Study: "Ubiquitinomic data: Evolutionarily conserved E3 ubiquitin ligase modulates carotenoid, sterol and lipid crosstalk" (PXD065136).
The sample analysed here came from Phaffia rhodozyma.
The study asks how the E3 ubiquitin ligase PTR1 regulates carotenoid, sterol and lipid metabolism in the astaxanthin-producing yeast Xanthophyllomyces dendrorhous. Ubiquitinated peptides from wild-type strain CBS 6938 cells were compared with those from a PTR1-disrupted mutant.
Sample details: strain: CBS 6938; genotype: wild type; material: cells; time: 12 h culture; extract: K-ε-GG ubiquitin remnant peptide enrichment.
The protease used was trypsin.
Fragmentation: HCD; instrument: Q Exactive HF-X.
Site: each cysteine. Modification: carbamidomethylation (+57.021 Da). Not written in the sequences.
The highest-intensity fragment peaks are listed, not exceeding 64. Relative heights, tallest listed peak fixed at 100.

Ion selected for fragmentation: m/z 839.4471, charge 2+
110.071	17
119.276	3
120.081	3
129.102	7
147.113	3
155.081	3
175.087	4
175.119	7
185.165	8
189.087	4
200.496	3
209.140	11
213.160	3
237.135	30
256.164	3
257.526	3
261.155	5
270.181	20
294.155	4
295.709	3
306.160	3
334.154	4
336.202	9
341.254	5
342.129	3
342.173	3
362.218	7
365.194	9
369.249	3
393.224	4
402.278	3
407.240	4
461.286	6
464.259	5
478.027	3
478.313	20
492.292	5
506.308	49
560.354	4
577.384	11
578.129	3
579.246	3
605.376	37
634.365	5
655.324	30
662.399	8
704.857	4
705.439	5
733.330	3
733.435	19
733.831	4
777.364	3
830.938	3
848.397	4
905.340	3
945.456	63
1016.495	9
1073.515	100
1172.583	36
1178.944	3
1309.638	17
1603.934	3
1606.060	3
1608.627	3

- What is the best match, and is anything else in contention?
  VGIVHVGAPAGGMNAATR (0.99)

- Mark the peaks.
  Imm-H = 110.071; a2 = 129.102; y1 = 175.119; int. IV-28 = 185.165; int. VH-28 = 209.140; int. IV = 213.160; int. VH = 237.135; b3 = 270.181; int. HVG = 294.155; int. VHV = 336.202; a4 = 341.254; int. HVGA = 365.194; b4 = 369.249; int. VHVG = 393.224; int. GIVH = 407.240; a5 = 478.313; b5 = 506.308; a6 = 577.384; b6 = 605.376; y14^2 = 655.324; b7 = 662.399; y15^2 = 704.857; a8 = 705.439; b8 = 733.435; y8 = 777.364; precursor-17^2 = 830.938; y9 = 848.397; y10 = 945.456; y11 = 1016.495; y12 = 1073.515; y13 = 1172.583; y14 = 1309.638

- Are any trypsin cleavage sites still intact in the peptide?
  None present.

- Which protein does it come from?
  ATP-dependent 6-phosphofructokinase (A0A0F7SET5), residues 489 to 506.

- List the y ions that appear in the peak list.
  y1, y8, y9, y10, y11, y12, y13, y14 and y15.